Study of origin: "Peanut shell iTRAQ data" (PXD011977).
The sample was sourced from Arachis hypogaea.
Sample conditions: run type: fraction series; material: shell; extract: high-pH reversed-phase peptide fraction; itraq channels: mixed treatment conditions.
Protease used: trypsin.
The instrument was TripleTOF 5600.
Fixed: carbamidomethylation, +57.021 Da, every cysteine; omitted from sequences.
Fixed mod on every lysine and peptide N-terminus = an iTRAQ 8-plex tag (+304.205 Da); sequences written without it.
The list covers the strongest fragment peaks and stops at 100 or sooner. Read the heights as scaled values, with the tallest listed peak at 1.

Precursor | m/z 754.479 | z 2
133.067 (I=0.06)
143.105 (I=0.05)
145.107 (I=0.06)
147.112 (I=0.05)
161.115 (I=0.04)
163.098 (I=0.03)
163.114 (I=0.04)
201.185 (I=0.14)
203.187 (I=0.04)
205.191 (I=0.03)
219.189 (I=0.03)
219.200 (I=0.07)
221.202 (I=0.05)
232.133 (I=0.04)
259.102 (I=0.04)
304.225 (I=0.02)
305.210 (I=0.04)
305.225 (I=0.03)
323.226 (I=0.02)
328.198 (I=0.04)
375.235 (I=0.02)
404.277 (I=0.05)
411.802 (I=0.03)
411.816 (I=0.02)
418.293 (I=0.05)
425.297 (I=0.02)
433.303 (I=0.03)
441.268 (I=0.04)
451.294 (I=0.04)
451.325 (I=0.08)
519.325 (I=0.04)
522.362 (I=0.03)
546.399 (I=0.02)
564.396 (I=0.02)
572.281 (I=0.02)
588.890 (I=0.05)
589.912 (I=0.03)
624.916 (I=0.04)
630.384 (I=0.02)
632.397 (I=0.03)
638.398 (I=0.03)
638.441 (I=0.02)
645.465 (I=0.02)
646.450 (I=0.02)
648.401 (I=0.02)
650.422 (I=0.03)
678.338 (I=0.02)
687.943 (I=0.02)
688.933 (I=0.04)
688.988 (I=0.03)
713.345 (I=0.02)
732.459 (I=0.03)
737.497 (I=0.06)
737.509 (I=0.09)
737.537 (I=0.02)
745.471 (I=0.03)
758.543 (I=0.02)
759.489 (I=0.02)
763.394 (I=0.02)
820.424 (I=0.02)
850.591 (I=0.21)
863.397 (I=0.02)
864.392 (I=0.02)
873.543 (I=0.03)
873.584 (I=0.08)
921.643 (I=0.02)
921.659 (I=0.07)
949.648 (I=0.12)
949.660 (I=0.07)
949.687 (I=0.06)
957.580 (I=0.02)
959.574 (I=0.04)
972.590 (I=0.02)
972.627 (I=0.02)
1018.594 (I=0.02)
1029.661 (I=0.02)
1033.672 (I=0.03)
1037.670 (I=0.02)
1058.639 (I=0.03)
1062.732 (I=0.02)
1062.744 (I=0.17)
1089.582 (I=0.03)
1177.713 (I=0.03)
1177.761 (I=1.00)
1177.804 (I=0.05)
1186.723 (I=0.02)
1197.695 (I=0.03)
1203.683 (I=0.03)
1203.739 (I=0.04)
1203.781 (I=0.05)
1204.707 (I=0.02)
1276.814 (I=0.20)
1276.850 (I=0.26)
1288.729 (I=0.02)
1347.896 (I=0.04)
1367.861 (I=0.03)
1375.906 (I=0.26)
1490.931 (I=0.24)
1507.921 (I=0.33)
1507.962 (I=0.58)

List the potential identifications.
KLVLDVVN (high, 95%)

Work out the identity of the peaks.
whole tag 305.210, LVLD internal 441.268, b1 737.509, p-H2O²⁺ 745.471, b2 850.591, a3 921.659, b3 949.660, b4 1062.744, b5 1177.761, b7 1375.906, p 1507.962

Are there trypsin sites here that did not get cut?
1 found, after K1.